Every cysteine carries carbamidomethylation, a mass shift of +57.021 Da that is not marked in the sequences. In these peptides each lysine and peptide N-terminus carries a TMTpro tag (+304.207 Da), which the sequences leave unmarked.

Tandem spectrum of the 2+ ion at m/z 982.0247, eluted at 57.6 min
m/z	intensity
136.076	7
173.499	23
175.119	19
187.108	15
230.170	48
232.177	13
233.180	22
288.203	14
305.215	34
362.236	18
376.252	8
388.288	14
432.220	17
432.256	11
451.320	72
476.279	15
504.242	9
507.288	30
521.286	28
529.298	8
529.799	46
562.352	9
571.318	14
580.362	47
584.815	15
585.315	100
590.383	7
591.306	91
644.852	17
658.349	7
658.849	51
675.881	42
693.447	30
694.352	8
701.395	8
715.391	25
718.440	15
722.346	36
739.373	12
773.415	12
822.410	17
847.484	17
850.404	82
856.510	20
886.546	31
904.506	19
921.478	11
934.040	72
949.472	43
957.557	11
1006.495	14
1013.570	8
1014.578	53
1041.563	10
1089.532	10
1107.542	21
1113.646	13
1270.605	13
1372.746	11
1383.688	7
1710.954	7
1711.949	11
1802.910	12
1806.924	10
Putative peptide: GNDMQVGTYIEK 0.99
Elemental formula: C73[13C]14H141N17[15N]4O27S | Monoisotopic mass: 1962.0378 Da | Mass error: -1.5 ppm | Backbone bonds with an ion: 11 of 11 | Species: Rattus norvegicus | Observed mass: 1962.035 Da
Fragment ions:
Imm-Y: 136.076
intact tag: 305.215
b1: 362.236
y1: 451.320
b2: 476.279
y2-H2O: 562.352
y2: 580.362
b3: 591.306
y3: 693.447
a4: 694.352
b4: 722.346
a5: 822.410
b5: 850.404
y4: 856.510
a6: 921.478
b6: 949.472
y5: 957.557
b7: 1006.495
y6: 1014.578
b8-H2O: 1089.532
b8: 1107.542
y7: 1113.646
b9: 1270.605
y9: 1372.746
b10: 1383.688

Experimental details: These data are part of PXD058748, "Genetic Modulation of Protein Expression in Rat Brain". Organism: Rattus norvegicus. Digestion of the proteins employed trypsin. The measurements used Orbitrap Fusion as the mass spectrometer and HCD for fragmentation.